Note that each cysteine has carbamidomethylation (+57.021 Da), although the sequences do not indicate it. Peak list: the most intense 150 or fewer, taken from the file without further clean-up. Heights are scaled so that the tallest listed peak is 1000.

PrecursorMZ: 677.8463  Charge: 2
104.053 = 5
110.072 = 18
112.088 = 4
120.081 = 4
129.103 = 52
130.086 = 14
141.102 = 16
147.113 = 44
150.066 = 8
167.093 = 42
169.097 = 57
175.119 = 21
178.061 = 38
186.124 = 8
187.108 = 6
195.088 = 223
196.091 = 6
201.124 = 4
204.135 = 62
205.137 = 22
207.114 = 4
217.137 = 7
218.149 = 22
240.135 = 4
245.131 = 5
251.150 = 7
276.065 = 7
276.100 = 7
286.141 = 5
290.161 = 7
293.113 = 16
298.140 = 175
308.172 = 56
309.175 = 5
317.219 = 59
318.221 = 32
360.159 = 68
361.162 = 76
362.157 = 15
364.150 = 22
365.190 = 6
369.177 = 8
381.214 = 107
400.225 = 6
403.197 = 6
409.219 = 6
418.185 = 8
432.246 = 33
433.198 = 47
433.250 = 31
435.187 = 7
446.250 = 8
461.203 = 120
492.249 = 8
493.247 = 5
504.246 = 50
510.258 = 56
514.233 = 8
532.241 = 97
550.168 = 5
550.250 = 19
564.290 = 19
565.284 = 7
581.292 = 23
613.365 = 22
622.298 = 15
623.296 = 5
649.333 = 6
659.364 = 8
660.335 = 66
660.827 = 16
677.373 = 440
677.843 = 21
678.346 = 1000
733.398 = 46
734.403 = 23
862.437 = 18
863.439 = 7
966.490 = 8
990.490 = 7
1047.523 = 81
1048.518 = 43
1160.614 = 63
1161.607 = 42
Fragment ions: 175.119 = y1, 409.219 = y3, 733.398 = y6, 862.437 = y7, 990.490 = y8, 1047.523 = y9, 1160.614 = y10, 649.333 = y11²⁺, 195.088 = b2, 308.172 = b3, 365.190 = b4, 622.298 = b6, 290.161 = b3-H2O, 167.093 = a2, 677.843 = precursor²⁺, 110.072 = immonium H, 112.088 = immonium R-NH3, 120.081 = immonium F, 196.091 = b2+i, 309.175 = b3+i, 623.296 = b6+i, 734.403 = y6+i, 863.439 = y7+i, 1048.518 = y9+i
What it could be:
1) GHLGQEPVQSFR	confident, 99%
PTMs: none
Precursor mass error: -0.7 ppm
Matched intensity: 19%
Protein's organism: Paracoccus denitrificans
Order taken from the database: P7-Q9, S10-F11

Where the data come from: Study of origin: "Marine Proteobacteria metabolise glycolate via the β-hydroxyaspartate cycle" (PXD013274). The biological material was derived from Paracoccus denitrificans PD1222. The sample: strain: PD1222; material: cells; time: mid-exponential phase; extract: SDS lysate, tryptic peptides (SP3). Digestion protease: trypsin. The data come from Q Exactive.